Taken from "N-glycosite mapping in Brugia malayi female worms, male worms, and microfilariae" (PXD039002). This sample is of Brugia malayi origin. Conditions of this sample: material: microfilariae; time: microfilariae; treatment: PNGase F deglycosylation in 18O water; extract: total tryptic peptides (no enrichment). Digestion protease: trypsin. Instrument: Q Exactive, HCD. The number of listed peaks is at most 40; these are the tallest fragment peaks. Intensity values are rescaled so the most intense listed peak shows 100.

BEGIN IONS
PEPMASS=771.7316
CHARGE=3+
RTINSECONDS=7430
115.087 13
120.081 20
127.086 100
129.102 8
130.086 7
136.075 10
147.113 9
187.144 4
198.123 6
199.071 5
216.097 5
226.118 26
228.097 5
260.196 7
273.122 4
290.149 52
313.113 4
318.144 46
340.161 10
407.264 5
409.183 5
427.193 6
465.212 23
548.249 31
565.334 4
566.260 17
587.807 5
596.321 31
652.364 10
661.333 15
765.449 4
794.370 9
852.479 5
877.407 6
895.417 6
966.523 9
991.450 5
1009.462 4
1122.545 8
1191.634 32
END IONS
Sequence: (+57.02)-PYFTIDTNIPQNSISSAFLK
Confidence: 75%
Lower-ranked matches: none
Fragment annotation:
147.113 y1
260.196 y2
407.264 y3
565.334 y5
652.364 y6
765.449 y7
852.479 y8
966.523 y9
1191.634 y11
596.321 y11^2
318.144 b2
465.212 b3
566.260 b4
794.370 b6
895.417 b7
1009.462 b8
1122.545 b9
129.102 y1-H2O
130.086 y1-NH3
587.807 y11-NH3^2
548.249 b4-H2O
661.333 b5-H2O
877.407 b7-H2O
991.450 b8-H2O
127.086 a1
290.149 a2
198.123 int PQ-CO
216.097 int TN
226.118 int PQ
340.161 int PQN
427.193 int PQNS
120.081 immonium F
136.075 immonium Y